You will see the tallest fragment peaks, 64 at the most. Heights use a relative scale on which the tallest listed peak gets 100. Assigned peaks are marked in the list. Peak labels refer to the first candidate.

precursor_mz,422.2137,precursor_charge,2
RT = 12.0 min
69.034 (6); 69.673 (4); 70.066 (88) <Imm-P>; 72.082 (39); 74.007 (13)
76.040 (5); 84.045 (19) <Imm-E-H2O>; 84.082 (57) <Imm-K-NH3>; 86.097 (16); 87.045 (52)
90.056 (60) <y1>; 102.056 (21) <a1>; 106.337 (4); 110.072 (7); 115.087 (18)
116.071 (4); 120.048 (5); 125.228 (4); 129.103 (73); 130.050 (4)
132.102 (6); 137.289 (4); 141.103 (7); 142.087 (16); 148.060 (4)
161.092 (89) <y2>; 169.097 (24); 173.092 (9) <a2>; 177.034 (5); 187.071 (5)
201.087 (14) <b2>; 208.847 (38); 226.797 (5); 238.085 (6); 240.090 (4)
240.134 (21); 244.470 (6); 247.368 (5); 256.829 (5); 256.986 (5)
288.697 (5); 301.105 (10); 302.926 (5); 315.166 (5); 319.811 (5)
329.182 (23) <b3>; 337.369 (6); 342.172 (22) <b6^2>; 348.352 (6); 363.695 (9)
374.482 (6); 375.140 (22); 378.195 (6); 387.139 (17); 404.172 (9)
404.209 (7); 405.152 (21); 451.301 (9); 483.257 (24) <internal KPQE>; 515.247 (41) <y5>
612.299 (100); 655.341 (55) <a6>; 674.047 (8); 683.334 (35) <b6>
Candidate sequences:
1) EAKPQEAA, 50%
2) AEKGEPAAA, 5%
Observed mass: 842.413 Da

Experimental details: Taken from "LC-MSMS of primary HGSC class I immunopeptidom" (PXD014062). Organism: Homo sapiens. Protease digestion: not performed. Acquisition was done on Q Exactive HF.